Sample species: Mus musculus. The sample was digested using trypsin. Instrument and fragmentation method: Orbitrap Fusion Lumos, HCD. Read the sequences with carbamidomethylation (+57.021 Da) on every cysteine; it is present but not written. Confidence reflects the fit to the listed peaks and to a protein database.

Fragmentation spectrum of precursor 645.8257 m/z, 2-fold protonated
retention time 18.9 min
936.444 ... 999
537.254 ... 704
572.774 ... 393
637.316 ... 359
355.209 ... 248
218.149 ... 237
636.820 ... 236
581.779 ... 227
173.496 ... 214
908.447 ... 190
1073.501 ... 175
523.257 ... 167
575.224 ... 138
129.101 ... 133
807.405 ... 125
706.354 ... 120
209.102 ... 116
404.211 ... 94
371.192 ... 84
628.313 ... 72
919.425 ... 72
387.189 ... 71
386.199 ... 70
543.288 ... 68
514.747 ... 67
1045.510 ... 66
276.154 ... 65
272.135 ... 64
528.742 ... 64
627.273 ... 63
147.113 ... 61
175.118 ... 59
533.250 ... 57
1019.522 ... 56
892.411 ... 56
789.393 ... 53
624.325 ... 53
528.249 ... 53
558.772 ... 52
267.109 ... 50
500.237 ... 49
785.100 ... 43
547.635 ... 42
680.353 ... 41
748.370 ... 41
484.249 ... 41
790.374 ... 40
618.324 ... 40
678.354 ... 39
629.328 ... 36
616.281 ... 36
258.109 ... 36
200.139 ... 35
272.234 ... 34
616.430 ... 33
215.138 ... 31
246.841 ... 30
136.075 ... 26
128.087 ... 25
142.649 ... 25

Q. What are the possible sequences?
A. RDAVTYTEHAK
Estimated probability: 99%
Lower-ranked matches: -

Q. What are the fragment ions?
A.
ion	m/z
b8	936.444
b9^2+	537.254
b10^2+	572.774
precursor-NH3^2+	637.316
y3	355.209
y2	218.149
precursor-H2O^2+	636.820
a8	908.447
b9	1073.501
y1-H2O	129.101
b7	807.405
b6	706.354
internal-HA	209.102
b8-NH3	919.425
internal-DAVT	387.189
b5	543.288
a9	1045.510
b2	272.135
b9-NH3^2+	528.742
y1	147.113
y9	1019.522
b7-H2O	789.393
b9-H2O^2+	528.249
y10-H2O^2+	558.772
internal-EH	267.109
y6	748.370
y4	484.249
b7-NH3	790.374
a6	678.354
y2-H2O	200.139
immonium Y	136.075

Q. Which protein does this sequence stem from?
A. Histone H4 (H4c1, P62806), residues 68 to 78; number of other genes with the same peptide: 1.

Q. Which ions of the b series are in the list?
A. b2, b5, b6, b7, b8, b9 and b10.

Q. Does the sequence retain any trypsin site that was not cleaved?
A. No cut occurred after R1, so the count is 1.

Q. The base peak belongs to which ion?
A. Peak at m/z 936.444, assigned b8: the first 8 residues (RDAVTYTE), charge 1+.